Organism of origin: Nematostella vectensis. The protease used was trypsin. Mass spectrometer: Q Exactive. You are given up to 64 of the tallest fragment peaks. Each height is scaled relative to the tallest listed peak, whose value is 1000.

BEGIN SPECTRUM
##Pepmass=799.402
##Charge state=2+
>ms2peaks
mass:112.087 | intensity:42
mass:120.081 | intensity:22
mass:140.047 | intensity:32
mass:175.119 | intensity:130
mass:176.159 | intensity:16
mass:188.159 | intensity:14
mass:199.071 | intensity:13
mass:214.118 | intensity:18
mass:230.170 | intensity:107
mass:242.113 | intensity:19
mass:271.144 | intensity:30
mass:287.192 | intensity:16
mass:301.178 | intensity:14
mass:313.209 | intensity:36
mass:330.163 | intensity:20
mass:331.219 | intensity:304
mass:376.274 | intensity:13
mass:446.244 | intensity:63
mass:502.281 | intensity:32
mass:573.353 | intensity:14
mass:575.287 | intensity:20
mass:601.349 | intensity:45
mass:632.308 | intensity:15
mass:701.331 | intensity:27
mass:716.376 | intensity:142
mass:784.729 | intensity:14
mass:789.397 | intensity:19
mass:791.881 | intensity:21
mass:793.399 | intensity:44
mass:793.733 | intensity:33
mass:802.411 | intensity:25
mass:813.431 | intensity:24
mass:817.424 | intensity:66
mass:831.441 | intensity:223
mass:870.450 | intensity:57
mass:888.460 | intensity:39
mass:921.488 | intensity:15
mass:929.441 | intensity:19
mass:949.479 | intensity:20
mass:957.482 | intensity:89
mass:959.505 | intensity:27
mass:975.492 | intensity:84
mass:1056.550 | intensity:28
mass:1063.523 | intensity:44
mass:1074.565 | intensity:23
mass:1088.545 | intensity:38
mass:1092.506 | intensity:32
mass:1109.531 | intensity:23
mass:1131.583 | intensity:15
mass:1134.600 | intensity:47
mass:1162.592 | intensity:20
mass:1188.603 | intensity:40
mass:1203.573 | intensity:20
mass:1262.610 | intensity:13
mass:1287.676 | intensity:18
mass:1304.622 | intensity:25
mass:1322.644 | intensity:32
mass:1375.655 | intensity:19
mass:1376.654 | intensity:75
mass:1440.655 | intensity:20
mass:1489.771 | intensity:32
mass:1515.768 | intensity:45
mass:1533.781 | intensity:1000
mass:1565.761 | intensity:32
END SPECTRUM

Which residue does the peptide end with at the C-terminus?
R, that is, arginine.

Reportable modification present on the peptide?
Yes, the peptide has a TMT 6/10/11-plex tag on the N-terminus and oxidation on M10.

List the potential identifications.
(tmt)-TDEGLGFNVM(ox)GGR, probability 90%

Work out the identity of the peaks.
{"b1": 331.219, "y1": 175.119, "whole tag": 230.170, "b2": 446.244, "a9": 1134.600, "b8": 1063.523, "imm(R-17)": 112.087, "y11-64": 1088.545, "y10-64": 959.505, "b6": 802.411, "imm(F)": 120.081, "y12-64": 1203.573, "b3": 575.287, "b7": 949.479, "b9": 1162.592, "y8-64": 789.397, "a7": 921.488, "b4": 632.308}

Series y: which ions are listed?
y1.